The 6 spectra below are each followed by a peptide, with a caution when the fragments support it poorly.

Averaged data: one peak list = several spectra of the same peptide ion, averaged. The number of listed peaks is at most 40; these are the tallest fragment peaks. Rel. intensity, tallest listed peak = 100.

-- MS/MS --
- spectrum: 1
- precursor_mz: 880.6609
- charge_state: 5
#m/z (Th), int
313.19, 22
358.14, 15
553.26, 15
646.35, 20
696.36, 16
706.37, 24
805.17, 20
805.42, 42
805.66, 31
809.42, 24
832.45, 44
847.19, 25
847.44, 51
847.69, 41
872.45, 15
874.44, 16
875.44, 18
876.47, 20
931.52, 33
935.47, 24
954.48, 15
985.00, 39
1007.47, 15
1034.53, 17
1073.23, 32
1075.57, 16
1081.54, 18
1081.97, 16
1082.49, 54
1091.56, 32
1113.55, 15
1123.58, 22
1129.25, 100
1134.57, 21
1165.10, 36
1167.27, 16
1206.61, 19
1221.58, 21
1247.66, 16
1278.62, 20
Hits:
#1 LVDNGAIAFIPAPFLHAVRDELVC(cam)SQENGTVQIKGETVYK: low
Interpreted peaks: 313.19 -> y8^3, 358.14 -> int(DNGA), 553.26 -> b6-NH3, 696.36 -> y6, 847.44 -> y15^2, 1073.23 -> y28^3, 1129.25 -> y30^3, 1247.66 -> y11-H2O

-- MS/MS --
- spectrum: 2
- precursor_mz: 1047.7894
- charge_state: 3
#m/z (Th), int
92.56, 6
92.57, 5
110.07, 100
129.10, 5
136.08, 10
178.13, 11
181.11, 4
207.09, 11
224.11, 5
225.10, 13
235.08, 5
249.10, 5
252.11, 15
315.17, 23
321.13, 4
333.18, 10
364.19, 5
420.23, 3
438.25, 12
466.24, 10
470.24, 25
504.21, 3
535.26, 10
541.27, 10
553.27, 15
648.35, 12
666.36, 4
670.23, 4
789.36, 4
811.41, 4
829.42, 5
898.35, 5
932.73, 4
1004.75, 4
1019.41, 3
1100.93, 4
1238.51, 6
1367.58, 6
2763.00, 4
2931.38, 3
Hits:
#1 LTNHSLYLYGHCAEGDC(cam)REDEHAHEGK: high
Chemical formula: C131H193N41O46S2
Interpreted peaks: 110.07 -> immonium H, 129.10 -> y1-H2O, 136.08 -> immonium Y, 207.09 -> int(HS-H2O), 224.11 -> int(NH-CO), 225.10 -> int(HS), 252.11 -> int(NH), 315.17 -> y3-H2O, 333.18 -> y3, 364.19 -> int(SLY), 438.25 -> a4, 466.24 -> b4, 470.24 -> y4, 535.26 -> b5-H2O, 541.27 -> y5, 553.27 -> b5, 648.35 -> b6-H2O, 666.36 -> b6, 789.36 -> y7-H2O, 811.41 -> b7-H2O, 829.42 -> b7, 1238.51 -> y21^2, 1367.58 -> y11

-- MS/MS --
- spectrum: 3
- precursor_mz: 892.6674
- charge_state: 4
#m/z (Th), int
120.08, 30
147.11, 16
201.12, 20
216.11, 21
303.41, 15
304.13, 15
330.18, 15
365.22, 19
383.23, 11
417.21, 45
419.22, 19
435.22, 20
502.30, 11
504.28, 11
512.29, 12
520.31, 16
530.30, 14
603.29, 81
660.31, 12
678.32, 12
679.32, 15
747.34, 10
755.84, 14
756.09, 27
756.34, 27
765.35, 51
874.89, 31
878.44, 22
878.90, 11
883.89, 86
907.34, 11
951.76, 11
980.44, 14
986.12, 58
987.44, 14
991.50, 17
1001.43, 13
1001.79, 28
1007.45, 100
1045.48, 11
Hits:
#1 LSFSLPADM(ox)TDQSGKLGTQANNM(ox)HVWSDATGQK: low
Interpreted peaks: 120.08 -> immonium F, 147.11 -> y1, 201.12 -> b2, 330.18 -> b3-H2O, 417.21 -> b4-H2O, 435.22 -> b4, 504.28 -> y5, 530.30 -> b5-H2O, 1007.45 -> y28^3

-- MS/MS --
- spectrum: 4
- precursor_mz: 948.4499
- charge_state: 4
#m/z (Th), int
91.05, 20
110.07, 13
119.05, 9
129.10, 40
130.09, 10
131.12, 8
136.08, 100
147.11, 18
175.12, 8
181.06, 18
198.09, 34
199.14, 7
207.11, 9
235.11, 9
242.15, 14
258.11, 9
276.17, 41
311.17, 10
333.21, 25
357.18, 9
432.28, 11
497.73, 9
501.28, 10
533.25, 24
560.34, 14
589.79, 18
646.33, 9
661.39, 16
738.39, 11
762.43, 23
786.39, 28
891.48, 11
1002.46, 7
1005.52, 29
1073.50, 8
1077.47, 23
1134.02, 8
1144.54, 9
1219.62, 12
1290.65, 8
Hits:
#1 LQDSKGN(deam)DTDTYALKDTN(deam)GNLYAADVNETTGAVSVK: low
#2 LQDSKGNDTDTYALKDTN(deam)GN(deam)LYAADVNETTGAVSVK: low
#3 LQDSKGN(deam)DTDTYALKDTNGN(deam)LYAADVNETTGAVSVK: very low
The site of the modification is ambiguous.
Interpreted peaks (top candidate): 129.10 -> y1-H2O, 130.09 -> y1-NH3, 136.08 -> immonium Y, 147.11 -> y1, 207.11 -> int(YA-CO), 235.11 -> int(YA), 242.15 -> b2, 258.11 -> int(AAD), 333.21 -> y3, 357.18 -> b3, 432.28 -> y4, 560.34 -> y6, 661.39 -> y7, 762.43 -> y8, 891.48 -> y9, 1005.52 -> y10, 1077.47 -> b20^2, 1134.02 -> b21^2, 1219.62 -> y12, 1290.65 -> y13

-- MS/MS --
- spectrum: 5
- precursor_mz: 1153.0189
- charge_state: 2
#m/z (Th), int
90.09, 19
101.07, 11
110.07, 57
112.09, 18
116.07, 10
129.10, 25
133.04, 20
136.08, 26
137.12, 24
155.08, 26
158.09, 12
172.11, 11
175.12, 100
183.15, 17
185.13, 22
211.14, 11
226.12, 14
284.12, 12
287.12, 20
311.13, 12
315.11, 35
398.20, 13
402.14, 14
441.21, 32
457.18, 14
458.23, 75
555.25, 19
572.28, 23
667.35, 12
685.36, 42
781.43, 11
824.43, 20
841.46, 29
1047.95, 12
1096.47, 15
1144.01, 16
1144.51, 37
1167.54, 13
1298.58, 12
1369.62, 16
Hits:
#1 LPGC(cam)SMC(cam)LAMNNDRLNPGER: high
Chemical formula: C91H153N31O31S4
Interpreted peaks: 112.09 -> immonium R-NH3, 133.04 -> immonium C(cam), 155.08 -> int(PG), 158.09 -> y1-NH3, 175.12 -> y1, 183.15 -> a2, 185.13 -> int(LA), 211.14 -> b2, 284.12 -> int(PGE), 315.11 -> int(PGC(cam)), 402.14 -> int(PGC(cam)S), 441.21 -> y4-NH3, 458.23 -> y4, 555.25 -> y5-NH3, 572.28 -> y5, 667.35 -> y6-H2O, 685.36 -> y6, 824.43 -> y7-NH3, 841.46 -> y7, 1047.95 -> y18^2, 1096.47 -> y19^2, 1144.01 -> precursor-H2O^2, 1144.51 -> precursor-NH3^2, 1167.54 -> y10-NH3, 1298.58 -> y11-NH3, 1369.62 -> y12-NH3

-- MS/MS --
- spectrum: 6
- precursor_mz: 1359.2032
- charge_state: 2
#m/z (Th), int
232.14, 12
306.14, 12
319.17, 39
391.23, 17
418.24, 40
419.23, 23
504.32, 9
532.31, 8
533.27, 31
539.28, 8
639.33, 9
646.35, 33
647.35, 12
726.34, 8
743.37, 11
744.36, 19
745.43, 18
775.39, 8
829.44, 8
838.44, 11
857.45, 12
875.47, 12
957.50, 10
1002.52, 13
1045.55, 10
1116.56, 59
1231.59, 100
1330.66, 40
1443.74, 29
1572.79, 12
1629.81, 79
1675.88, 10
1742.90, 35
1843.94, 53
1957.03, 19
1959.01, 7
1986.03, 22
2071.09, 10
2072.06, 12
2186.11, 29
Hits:
#1 LTGFLN(deam)NITLGELVN(deam)NQEVLDVSGR: moderate
#2 LTGFLNN(deam)ITLGELVN(deam)NQEVLDVSGR: very low
The site of the modification is ambiguous.
Interpreted peaks (top candidate): 232.14 -> y2, 306.14 -> int(TGF), 319.17 -> y3, 391.23 -> a4, 418.24 -> y4, 419.23 -> b4, 504.32 -> a5, 532.31 -> b5, 533.27 -> y5, 646.35 -> y6, 647.35 -> b6, 743.37 -> b7-H2O, 744.36 -> b7-NH3, 745.43 -> y7, 857.45 -> b8-NH3, 957.50 -> b9-H2O, 1002.52 -> y9, 1116.56 -> y10, 1231.59 -> y11, 1330.66 -> y12, 1443.74 -> y13, 1572.79 -> y14, 1629.81 -> y15, 1742.90 -> y16, 1843.94 -> b17, 1957.03 -> y18, 2071.09 -> y19, 2072.06 -> b19, 2186.11 -> y20

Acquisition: Derived from Escherichia coli. MS2 fragmentation method: HCD.